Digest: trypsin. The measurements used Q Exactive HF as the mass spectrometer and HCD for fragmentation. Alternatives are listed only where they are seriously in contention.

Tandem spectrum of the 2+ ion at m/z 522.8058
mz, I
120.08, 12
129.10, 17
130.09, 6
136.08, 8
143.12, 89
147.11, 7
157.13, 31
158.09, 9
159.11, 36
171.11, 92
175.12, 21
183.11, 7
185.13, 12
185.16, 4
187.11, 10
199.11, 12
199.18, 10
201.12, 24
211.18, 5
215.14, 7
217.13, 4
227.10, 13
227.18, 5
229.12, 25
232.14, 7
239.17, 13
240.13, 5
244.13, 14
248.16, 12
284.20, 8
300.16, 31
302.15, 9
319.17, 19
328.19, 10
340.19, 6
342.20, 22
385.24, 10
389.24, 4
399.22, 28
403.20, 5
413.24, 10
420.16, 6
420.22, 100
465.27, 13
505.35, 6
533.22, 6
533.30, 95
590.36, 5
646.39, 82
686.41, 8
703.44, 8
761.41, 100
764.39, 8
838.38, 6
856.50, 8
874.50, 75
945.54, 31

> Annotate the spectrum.
143.12 [a2]; 157.13 [int(AL-CO)]; 158.09 [y1-NH3]; 171.11 [b2]; 175.12 [y1]; 185.13 [int(AL)]; 199.18 [int(LI-CO)]; 201.12 [int(LD-CO)]; 215.14 [int(IT)]; 227.18 [int(LI)]; 229.12 [int(LD)]; 232.14 [y2]; 284.20 [b3]; 300.16 [int(ALD)]; 302.15 [y3-NH3]; 319.17 [y3]; 342.20 [int(LDL)]; 399.22 [b4]; 403.20 [y4-NH3]; 413.24 [int(ALDL)]; 420.22 [y4]; 533.30 [y5]; 646.39 [y6]; 761.41 [y7]; 874.50 [y8]; 945.54 [y9]

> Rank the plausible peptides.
{"VALDLITSGR": 0.99}

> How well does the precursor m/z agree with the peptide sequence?
Referenced to the computed m/z of 522.8060, the error is -0.4 ppm.

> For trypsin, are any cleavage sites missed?
Missed cleavages: none.

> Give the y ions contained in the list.
y1, y2, y3, y4, y5, y6, y7, y8 and y9.